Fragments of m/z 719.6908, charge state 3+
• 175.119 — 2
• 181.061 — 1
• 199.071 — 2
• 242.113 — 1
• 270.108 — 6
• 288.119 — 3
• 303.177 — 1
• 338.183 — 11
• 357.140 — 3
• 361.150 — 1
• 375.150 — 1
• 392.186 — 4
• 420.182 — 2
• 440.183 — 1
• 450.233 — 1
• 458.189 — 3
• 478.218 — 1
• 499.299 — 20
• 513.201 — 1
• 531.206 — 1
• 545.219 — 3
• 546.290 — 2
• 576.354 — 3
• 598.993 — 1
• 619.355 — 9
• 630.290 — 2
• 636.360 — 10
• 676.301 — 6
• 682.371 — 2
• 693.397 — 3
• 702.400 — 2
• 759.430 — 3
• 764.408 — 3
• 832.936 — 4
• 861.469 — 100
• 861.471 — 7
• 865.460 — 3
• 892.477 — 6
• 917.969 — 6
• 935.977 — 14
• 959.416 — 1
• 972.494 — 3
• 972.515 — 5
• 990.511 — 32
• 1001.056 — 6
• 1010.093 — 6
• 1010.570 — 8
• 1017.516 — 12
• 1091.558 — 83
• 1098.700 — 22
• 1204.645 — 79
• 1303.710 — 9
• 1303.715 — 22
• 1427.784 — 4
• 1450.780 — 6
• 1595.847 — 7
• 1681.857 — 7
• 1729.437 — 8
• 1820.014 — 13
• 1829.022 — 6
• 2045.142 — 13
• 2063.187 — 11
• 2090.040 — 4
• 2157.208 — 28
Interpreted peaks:
175.119	y1
303.177	y3
499.299	y5
636.360	y6
861.469	y8
990.511	y9
1091.558	y10
1204.645	y11
1303.710	y12
1450.780	y13
1681.857	y16
288.119	b3
375.150	b4
972.494	y9-H2O
199.071	b2-H2O
270.108	b3-H2O
357.140	b4-H2O
458.189	b5-H2O
545.219	b6-H2O
Likeliest peptide: [+42.0106]-SSASTSGSFVLTEPQHPVAGR (confidence 99%)
Intensity explained: 57%
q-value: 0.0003
Species: Physcomitrium patens
Measured neutral mass: 2156.051 Da

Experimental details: The sample under study is from Physcomitrium patens. Enzymatic digestion was performed using trypsin. Spectra were acquired on LTQ Orbitrap Velos.